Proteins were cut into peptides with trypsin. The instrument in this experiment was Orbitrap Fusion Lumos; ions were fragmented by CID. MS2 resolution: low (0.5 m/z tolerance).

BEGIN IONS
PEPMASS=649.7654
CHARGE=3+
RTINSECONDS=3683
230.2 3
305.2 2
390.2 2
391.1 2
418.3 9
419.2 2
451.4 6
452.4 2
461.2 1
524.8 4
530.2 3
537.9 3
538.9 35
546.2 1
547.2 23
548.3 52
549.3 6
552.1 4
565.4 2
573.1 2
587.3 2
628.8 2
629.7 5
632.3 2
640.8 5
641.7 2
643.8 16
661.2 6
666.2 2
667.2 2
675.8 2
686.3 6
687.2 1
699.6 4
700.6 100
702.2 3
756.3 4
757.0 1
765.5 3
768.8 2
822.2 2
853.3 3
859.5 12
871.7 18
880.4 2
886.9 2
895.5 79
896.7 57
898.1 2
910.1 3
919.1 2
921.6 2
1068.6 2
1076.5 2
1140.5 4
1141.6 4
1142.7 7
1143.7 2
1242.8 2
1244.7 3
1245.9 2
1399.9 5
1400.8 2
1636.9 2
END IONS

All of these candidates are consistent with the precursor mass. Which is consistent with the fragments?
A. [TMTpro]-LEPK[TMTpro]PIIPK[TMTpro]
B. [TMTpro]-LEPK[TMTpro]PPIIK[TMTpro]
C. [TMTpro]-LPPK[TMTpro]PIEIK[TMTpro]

A
Matched b and y ions stand at 13 for A, 10 for B and 5 for C.

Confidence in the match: 0.99
Peaks accounted for:
- 451.4: y1
- 548.3: y2
- 661.2: y3
- 871.7: y5
- 765.5: y8++
- 418.3: b1
- 547.2: b2
- 1076.5: b4
- 538.9: b4++
- 587.3: b5++
- 1399.9: b7
- 700.6: b7++
- 390.2: a1
- 419.2: b1 M+1
- 452.4: y1 M+1
- 549.3: y2 M+1